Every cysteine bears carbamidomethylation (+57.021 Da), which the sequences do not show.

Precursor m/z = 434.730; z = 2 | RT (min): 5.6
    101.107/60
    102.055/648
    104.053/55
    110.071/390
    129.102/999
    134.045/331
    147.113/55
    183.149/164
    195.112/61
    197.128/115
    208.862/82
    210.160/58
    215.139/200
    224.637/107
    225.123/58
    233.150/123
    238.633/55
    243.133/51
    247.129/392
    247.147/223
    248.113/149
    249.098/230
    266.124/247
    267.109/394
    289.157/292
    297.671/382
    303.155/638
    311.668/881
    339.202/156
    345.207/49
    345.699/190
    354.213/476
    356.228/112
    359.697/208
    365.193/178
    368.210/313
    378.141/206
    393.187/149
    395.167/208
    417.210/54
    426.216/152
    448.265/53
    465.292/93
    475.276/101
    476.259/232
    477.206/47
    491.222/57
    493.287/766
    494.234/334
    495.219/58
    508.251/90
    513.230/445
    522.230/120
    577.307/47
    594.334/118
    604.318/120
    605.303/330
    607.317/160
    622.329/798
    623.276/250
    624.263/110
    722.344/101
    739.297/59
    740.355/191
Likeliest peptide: KVQHELD
Probability: 0.98
Also possible: none
Bonds covered: 5 of 6; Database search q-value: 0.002; Measured neutral mass: 867.445 Da; Peptide ends: one end was not made by the enzyme; Order taken from the database: V2-Q3
Labelled peaks: 134.045 y1, 247.129 y2, 513.230 y4, 740.355 y6, 356.228 b3, 493.287 b4, 247.147 b4²⁺, 622.329 b5, 311.668 b5²⁺, 368.210 b6²⁺, 495.219 y4-H2O, 248.113 y4-H2O²⁺, 623.276 y5-H2O, 624.263 y5-NH3, 722.344 y6-H2O, 210.160 b2-H2O, 339.202 b3-NH3, 475.276 b4-H2O, 476.259 b4-NH3, 238.633 b4-NH3²⁺, 604.318 b5-H2O, 605.303 b5-NH3, 303.155 b5-NH3²⁺, 359.697 b6-NH3²⁺, 101.107 a1, 465.292 a4, 594.334 a5, 426.216 p-NH3²⁺, 215.139 internal-EL-CO, 225.123 internal-EL-H2O, 243.133 internal-EL, 249.098 internal-HE-H2O, 266.124 internal-QH, 267.109 internal-HE, 365.193 internal-VQH, 395.167 internal-QHE, 494.234 internal-VQHE, 508.251 internal-QHEL, 102.055 Imm-E, 110.071 Imm-H

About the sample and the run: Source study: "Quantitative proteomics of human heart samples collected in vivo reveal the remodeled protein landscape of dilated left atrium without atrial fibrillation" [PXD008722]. Source species: Homo sapiens. The sample: material: right atrium biopsy; clinical group: mitral valve regurgitation; fraction: 4. The peptides come from proteins digested with trypsin. Run on Q Exactive, fragmented with HCD.